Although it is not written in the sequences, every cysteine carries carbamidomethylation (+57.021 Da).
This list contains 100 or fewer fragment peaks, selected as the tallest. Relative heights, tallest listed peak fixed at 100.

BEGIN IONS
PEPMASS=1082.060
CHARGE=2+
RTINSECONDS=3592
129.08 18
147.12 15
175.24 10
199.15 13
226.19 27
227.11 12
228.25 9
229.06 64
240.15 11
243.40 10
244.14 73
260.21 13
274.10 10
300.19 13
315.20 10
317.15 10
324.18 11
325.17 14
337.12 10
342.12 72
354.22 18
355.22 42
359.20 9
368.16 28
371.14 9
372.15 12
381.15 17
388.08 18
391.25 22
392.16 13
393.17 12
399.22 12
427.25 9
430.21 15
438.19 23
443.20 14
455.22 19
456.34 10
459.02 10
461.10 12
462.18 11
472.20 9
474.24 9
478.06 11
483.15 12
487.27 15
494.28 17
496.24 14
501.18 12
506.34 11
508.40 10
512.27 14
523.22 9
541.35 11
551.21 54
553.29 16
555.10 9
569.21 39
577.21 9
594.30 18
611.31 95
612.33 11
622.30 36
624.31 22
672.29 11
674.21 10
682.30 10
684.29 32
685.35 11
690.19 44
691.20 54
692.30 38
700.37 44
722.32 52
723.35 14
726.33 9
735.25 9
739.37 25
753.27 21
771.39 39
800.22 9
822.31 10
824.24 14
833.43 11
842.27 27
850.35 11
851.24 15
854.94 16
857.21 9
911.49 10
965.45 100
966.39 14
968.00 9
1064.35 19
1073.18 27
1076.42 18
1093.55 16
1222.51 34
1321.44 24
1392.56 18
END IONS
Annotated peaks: {"y1": 147.12, "y2": 244.14, "y3": 372.15, "y4": 443.20, "y6": 611.31, "y7": 739.37, "y9": 965.45, "y10": 1093.55, "y11": 1222.51, "y13": 1392.56, "y17++": 854.94, "y18++": 911.49, "y19++": 968.00, "b2": 229.06, "b3": 342.12, "b4": 455.22, "b5": 512.27, "b6": 569.21, "b7": 700.37, "b8": 771.39, "b9": 842.27, "y1-H2O": 129.08, "y5-H2O": 496.24, "y6-NH3": 594.30, "y7-NH3": 722.32, "b3-H2O": 324.18, "b5-H2O": 494.28, "b6-H2O": 551.21, "b7-H2O": 682.30, "b8-H2O": 753.27, "b9-H2O": 824.24, "a4": 427.25, "a7": 672.29, "precursor-H2O++": 1073.18, "y6 isotope": 612.33, "y7-NH3 isotope": 723.35, "y9 isotope": 966.39}
Possible sequences:
1) (ac)-GEILGGMAAVEQPEKPAAQPK: more likely than not, 80%
2) another sequence or form: less likely, 20%
Observed mass: 2162.105 Da

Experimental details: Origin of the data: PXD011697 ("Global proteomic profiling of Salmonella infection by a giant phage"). Organism of origin: Salmonella phage SPN3US. Proteins were digested with trypsin. Data acquired on Orbitrap Fusion Lumos. Fragments were measured at unit resolution, so match them within 0.5 m/z.